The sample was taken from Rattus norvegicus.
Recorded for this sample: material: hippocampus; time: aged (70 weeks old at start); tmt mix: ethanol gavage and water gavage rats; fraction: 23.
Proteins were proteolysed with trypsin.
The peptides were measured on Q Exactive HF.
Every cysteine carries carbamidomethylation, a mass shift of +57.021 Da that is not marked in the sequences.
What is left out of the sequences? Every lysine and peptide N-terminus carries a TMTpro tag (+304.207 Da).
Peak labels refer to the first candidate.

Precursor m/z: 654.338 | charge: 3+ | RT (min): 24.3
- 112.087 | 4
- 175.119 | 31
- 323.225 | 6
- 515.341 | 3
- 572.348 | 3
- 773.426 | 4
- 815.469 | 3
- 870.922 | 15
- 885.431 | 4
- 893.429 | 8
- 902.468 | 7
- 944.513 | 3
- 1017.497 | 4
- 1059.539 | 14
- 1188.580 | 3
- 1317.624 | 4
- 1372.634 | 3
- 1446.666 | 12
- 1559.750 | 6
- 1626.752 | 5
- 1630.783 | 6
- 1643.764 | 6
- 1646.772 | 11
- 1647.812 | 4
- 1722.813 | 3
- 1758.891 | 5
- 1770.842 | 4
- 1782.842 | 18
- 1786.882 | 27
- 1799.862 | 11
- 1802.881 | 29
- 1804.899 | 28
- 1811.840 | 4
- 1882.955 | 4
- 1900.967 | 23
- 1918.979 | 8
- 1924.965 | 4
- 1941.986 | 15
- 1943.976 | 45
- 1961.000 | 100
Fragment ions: y1 +R 175.119; y4 +LAR 515.341; y6 +EE 773.426; y7 +E 902.468; y8 +D 1017.497; y11 +PEE 1372.634; b4 815.469; b5 +E 944.513; b6 +D 1059.539; b7 +E 1188.580; b8 +E 1317.624; b9 +E 1446.666; b10 +L 1559.750; b11 +A 1630.783; b12 +R 1786.882; b2-NH3 572.348; a12 1758.891; parent 1961.000; imm. R-NH3 112.087
Peptide candidates:
  RQPEEDEEELARR | 99%
Formula: C74[13C]7H134N24[15N]2O30
Calculated mass: 1959.9935 Da
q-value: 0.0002
Taxon: Rattus norvegicus